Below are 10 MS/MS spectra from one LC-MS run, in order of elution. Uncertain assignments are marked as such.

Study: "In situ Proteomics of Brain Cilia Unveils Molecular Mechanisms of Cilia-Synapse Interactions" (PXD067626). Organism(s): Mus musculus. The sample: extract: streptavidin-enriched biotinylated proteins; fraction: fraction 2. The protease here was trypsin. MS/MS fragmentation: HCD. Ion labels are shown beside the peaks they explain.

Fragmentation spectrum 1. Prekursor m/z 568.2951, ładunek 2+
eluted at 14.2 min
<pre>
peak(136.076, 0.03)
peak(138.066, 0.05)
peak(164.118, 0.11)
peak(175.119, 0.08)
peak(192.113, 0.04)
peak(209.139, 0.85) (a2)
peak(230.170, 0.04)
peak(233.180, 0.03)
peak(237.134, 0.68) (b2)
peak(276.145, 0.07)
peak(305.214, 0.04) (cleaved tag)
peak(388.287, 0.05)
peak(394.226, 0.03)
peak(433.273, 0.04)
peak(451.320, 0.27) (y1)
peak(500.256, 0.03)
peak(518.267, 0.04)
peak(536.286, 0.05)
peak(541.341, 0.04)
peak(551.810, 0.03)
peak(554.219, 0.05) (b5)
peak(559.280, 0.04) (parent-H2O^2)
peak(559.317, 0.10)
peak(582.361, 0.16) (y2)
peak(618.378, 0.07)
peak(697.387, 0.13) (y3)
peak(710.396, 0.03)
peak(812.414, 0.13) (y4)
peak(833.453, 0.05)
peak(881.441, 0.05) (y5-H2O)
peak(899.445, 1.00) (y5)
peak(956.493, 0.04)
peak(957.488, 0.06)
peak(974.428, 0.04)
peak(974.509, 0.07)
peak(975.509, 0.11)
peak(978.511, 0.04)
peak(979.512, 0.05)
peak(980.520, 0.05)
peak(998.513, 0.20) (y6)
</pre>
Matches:
  HVSDDMK(+304.21) (90%)
Mass error: +8.1 ppm; Matched intensity: 71%; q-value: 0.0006; Protein: Adenylyl cyclase-associated protein 1 (Cap1, P40124); Neutral mass: 1134.576 Da

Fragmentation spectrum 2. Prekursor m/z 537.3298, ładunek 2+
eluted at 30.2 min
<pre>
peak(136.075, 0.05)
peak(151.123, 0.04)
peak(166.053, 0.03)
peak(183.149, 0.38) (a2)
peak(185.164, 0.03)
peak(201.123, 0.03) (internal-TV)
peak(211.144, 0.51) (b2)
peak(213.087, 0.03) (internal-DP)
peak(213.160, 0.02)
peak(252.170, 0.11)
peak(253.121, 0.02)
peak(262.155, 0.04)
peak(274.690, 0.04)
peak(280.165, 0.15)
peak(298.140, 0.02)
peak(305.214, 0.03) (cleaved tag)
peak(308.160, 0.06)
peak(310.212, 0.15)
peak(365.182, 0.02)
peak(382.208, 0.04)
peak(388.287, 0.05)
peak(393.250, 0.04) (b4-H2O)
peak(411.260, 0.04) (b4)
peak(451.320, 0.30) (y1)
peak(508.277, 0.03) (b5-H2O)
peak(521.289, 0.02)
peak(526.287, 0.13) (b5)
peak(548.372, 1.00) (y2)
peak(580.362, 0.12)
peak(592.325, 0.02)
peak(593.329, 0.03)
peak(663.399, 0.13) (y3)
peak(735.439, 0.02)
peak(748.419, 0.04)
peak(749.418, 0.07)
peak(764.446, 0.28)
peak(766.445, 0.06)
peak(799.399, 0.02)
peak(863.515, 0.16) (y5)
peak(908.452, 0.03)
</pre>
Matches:
  LPTVDPK(+304.21) (40%)
  LPTDVPK(+304.21) (35%)
  other (25%)
Neutral mass: 1072.645 Da

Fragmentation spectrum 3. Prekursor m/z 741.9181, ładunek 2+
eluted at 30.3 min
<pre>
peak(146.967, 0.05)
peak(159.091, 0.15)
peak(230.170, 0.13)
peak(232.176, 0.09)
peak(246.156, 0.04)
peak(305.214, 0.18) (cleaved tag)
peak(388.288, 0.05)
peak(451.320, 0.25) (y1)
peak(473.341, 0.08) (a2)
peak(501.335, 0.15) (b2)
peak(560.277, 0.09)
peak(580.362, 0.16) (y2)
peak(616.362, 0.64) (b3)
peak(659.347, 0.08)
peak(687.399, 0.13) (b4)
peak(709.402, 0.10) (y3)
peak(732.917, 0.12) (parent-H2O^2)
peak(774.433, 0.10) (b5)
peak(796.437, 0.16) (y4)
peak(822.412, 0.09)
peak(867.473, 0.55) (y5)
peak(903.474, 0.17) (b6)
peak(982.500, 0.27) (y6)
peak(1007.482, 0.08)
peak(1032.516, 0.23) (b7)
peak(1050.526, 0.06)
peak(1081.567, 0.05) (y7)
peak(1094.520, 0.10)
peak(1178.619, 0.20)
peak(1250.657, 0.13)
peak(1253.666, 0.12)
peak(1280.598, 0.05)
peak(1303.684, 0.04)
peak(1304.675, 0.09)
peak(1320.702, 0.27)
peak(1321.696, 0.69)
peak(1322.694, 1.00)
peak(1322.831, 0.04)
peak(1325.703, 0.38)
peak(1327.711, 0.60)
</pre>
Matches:
  (+304.21)-PVDASEEK(+304.21) (99%)
Mass error: -0.4 ppm; Matched intensity: 42%; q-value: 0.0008; Protein: Threonine--tRNA ligase 1, cytoplasmic (Tars1, Q9D0R2); Neutral mass: 1481.822 Da

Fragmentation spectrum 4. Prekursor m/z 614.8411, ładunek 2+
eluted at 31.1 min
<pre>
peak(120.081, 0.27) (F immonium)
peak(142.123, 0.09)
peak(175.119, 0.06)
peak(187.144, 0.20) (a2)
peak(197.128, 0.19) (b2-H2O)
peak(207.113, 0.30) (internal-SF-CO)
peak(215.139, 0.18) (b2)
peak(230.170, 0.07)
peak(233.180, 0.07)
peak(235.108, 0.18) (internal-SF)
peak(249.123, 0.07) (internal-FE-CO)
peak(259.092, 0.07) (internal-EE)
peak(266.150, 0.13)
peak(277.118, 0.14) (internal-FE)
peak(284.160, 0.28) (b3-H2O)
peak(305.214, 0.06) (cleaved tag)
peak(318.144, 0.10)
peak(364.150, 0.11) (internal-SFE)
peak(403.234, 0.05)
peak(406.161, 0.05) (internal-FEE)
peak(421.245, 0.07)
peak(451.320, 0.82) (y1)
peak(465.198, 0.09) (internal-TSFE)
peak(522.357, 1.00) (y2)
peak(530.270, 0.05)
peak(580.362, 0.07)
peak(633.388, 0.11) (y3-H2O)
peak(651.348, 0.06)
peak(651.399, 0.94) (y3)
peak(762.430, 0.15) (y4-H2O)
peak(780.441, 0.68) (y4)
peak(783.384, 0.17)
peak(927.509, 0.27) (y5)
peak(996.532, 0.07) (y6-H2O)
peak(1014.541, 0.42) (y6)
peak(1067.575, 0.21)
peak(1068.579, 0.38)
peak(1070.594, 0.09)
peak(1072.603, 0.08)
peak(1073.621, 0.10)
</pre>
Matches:
  ITSFEEAK(+304.21) (99%)
Mass error: +0.4 ppm; Matched intensity: 78%; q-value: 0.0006; Protein: Protein phosphatase 3 catalytic subunit alpha (Ppp3ca, P63328); Neutral mass: 1227.668 Da

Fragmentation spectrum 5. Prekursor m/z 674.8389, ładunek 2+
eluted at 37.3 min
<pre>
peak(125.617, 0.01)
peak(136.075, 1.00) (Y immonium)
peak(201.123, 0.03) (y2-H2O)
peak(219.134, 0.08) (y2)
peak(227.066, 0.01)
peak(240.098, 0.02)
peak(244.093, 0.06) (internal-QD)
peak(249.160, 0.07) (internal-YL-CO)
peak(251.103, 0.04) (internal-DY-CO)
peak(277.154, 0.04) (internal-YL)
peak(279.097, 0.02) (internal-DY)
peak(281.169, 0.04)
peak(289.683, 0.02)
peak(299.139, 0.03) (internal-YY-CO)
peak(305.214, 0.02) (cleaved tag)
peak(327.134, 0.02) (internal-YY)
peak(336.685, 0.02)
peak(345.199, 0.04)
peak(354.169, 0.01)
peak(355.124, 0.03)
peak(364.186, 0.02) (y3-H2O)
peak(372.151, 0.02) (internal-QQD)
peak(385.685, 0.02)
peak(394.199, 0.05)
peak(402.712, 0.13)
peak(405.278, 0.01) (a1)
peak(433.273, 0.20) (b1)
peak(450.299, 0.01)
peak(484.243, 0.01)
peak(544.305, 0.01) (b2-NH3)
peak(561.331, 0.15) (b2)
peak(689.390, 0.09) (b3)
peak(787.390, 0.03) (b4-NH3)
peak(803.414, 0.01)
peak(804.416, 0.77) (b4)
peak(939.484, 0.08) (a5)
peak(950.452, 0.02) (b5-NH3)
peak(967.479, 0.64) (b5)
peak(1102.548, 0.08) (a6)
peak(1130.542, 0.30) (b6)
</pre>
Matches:
  (+304.21)-QQQDYYLS (99%)
Mass error: +0.1 ppm; Matched intensity: 89%; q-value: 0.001; Protein: Ubiquitin carboxyl-terminal hydrolase 8 (Usp8, Q80U87); Neutral mass: 1347.663 Da; Peptide ends: one end was not made by the enzyme

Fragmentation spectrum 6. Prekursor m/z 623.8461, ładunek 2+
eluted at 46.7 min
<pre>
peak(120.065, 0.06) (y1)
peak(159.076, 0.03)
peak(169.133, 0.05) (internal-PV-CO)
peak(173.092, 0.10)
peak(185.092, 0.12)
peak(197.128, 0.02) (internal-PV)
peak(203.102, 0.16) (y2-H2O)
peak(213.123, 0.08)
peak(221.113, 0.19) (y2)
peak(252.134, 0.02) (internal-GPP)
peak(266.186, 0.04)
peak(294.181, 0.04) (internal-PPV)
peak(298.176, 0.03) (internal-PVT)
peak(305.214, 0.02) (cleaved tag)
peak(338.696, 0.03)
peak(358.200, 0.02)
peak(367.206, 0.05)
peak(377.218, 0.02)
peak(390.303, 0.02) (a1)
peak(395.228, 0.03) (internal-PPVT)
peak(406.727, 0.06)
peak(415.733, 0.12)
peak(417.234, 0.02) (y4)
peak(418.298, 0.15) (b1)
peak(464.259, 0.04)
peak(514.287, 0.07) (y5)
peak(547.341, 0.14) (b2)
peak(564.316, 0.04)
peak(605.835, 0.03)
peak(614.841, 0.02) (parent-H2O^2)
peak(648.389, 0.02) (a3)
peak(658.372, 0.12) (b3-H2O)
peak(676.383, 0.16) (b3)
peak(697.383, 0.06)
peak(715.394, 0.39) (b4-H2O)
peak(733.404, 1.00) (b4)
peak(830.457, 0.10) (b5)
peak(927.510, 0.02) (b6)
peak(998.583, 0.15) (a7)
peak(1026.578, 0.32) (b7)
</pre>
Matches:
  (+304.21)-LEEGPPVTT (99%)
Mass error: -0.1 ppm; Matched intensity: 80%; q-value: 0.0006; Protein: Pyruvate dehydrogenase E1 component subunit alpha, somatic form, mitochondrial (Pdha1, P35486); Neutral mass: 1245.678 Da; Peptide ends: one end was not made by the enzyme

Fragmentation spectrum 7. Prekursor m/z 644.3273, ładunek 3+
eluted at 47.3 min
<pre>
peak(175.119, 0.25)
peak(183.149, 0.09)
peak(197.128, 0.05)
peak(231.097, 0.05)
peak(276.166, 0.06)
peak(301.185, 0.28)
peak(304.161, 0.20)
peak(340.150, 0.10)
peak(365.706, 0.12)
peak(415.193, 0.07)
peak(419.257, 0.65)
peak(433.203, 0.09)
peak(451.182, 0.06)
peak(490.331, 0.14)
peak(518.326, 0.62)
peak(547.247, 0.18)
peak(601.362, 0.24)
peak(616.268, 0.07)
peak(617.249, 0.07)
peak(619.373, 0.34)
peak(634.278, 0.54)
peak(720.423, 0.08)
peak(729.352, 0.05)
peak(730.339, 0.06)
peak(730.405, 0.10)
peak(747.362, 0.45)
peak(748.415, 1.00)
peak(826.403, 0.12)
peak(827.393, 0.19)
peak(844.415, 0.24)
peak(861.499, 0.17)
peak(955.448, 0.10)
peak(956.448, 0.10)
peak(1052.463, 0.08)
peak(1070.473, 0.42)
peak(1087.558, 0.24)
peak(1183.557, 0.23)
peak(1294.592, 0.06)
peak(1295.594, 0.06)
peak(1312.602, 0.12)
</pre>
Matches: no peptide assigned
Neutral mass: 1929.960 Da

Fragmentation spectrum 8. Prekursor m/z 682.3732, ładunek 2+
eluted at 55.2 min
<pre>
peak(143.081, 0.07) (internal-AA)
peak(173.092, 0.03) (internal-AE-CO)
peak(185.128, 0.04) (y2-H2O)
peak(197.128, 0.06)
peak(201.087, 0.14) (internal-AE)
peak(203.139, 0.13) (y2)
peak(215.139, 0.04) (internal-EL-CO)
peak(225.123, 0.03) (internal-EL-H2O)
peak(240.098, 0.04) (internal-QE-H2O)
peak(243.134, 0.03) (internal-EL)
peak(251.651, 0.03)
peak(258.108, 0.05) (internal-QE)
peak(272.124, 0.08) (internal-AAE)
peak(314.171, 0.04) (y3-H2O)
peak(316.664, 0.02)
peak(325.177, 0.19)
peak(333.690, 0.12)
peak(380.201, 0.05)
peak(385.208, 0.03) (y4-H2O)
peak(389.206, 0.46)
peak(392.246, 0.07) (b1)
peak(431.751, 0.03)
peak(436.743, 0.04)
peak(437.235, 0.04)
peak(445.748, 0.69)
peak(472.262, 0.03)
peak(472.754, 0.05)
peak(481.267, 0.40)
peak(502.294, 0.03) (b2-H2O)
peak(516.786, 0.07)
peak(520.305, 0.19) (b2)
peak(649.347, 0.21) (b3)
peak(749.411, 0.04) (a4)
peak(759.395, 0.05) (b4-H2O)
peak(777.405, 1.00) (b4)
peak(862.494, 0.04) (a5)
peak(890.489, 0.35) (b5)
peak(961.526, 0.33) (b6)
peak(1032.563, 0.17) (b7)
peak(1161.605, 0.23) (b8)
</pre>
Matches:
  (+304.21)-SQEQLAAELA (99%)
Mass error: +0.2 ppm; Matched intensity: 60%; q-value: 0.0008; Protein: Ezrin (Ezr, P26040); Neutral mass: 1362.732 Da; Peptide ends: one end was not made by the enzyme

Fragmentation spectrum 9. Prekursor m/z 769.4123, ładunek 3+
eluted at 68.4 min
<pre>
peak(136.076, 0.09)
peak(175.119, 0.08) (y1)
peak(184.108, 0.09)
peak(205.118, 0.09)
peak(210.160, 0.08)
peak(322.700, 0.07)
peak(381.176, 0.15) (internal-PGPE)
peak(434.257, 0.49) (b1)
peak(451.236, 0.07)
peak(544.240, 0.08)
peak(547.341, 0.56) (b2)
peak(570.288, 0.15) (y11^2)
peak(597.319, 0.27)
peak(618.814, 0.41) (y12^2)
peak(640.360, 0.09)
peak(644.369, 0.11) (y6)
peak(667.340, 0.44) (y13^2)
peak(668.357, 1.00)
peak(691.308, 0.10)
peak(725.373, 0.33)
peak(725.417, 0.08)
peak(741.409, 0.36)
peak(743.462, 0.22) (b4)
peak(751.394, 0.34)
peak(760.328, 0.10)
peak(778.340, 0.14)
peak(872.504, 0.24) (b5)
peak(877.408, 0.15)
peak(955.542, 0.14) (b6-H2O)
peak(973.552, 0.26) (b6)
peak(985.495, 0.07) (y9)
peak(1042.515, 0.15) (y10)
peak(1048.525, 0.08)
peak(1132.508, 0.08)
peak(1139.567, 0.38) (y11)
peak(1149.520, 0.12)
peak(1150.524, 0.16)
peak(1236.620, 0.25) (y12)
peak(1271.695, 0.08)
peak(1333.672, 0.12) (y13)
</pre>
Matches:
  (+304.21)-ELPVETPPPGPEDSLATPR (99%)
Mass error: +1.1 ppm; Matched intensity: 51%; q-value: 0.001; Protein: Protein adenylyltransferase SelO, mitochondrial (Selenoo, Q9DBC0); Neutral mass: 2305.215 Da

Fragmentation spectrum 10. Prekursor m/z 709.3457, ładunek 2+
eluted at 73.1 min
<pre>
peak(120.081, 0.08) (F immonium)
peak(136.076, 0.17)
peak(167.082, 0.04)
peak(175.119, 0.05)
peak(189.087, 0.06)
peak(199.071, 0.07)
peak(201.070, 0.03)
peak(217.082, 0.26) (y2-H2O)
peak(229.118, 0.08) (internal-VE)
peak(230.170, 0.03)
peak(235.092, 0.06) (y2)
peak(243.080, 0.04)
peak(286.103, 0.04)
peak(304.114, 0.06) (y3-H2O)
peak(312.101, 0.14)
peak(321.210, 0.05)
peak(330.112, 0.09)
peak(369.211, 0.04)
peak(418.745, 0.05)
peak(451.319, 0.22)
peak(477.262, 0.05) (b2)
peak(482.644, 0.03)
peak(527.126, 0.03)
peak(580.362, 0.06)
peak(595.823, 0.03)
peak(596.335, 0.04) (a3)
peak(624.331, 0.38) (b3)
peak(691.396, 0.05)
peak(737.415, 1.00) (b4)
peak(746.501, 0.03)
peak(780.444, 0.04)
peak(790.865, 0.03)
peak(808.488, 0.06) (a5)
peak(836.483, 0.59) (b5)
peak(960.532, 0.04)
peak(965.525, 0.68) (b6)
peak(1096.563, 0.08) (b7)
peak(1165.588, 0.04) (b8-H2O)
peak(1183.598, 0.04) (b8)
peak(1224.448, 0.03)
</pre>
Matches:
  (+304.21)-DGFLVEMSES (99%)
Mass error: +0.1 ppm; Matched intensity: 70%; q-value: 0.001; Protein: Active breakpoint cluster region-related protein (Abr, Q5SSL4); Neutral mass: 1416.677 Da; Peptide ends: one end was not made by the enzyme